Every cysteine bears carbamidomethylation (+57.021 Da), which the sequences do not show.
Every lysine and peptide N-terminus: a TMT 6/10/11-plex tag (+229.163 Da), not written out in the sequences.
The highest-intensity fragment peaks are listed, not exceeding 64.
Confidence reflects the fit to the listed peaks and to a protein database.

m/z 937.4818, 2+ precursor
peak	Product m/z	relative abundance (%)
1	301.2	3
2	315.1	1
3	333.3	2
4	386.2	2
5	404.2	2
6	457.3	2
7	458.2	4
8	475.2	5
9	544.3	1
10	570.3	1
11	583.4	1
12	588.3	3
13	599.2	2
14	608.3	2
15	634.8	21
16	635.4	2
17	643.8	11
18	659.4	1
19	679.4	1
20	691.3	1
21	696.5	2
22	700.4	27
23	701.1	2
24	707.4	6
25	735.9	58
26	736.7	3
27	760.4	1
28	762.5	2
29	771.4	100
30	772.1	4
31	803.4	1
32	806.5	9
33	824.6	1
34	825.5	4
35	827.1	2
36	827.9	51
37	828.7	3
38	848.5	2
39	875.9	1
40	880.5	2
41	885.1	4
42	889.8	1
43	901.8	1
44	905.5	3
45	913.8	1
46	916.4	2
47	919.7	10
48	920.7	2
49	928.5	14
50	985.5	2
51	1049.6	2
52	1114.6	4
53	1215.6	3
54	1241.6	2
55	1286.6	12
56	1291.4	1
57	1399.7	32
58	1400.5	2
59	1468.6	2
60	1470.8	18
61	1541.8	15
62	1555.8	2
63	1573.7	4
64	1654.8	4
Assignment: APGQLECETAIAALNS - 99%
Calculated monoisotopic mass: 1872.9454 Da; Explained intensity: 27%; Organism: Homo sapiens
Peak annotations: 404.2 y(4), 475.2 y(5) +A, 588.3 y(6) +I, 1573.7 y(15), 301.2 b(1) +A, 825.5 b(6), 985.5 b(7) +C, 1114.6 b(8) +E, 1215.6 b(9) +T, 1286.6 b(10) +A, 1399.7 b(11) +I, 1470.8 b(12) +A, 1541.8 b(13) +A, 1654.8 b(14) +L, 457.3 y(5)-H2O, 458.2 y(5)-NH3, 679.4 b(5)-NH3, 928.5 parent-H2O++, 1400.5 b(11) iso1

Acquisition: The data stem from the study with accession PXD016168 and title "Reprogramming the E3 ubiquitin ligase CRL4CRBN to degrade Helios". The sample derives from Homo sapiens. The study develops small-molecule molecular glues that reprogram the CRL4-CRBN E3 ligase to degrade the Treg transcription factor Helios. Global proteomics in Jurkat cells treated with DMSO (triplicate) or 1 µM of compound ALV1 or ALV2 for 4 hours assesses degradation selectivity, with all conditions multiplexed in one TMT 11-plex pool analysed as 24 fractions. The sample: run type: fraction series; strain: Jurkat; material: cells; health: T-cell acute lymphoblastic leukemia cell line; time: 4 hours; tmt channels: vehicle (DMSO) x3, ALV1 1 µM, ALV2 1 µM; fraction: 7. The peptides result from digestion with trypsin. Instrument: Orbitrap Fusion Lumos (fragmentation by CID). The fragment scans are low resolution (about ±0.5 m/z).